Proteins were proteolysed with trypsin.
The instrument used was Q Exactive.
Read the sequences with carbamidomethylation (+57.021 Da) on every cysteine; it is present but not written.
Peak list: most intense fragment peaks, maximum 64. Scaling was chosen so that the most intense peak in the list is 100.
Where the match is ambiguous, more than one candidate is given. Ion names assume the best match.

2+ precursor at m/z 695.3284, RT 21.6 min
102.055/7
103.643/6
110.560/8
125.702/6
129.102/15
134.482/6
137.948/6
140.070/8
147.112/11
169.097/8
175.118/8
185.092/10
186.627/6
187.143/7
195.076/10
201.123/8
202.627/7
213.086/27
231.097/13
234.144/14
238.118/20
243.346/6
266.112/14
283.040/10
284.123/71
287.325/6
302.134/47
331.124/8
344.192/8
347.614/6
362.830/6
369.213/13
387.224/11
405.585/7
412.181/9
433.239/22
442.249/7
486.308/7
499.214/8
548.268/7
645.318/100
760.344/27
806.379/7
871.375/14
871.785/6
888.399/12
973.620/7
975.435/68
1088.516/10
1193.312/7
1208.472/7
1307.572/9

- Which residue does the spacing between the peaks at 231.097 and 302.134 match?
  For a gap of 71.037, the match is alanine (A), with residue mass 71.037.

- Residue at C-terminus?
  Lysine (K)

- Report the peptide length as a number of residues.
  13 residues.

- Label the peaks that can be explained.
  147.11 y(1) +K; 234.14 y(2) +S; 433.24 y(4) +AQ; 548.27 y(5) +D; 645.32 y(6) +P; 760.34 y(7) +D; 888.40 y(8) +Q; 975.44 y(9) +S; 1088.52 y(10) +I; 231.10 b(2) +ET; 302.13 b(3) +A; 129.10 y(1)-H2O; 344.19 y(3)-H2O; 871.38 y(8)-NH3; 213.09 b(2)-H2O; 284.12 b(3)-H2O; 102.06 a(1); 201.12 internal IS; 331.12 internal SQD; 412.18 internal PDAQ; 499.21 internal PDAQS

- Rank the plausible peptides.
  {"ETAISQDPDAQSK": 0.99}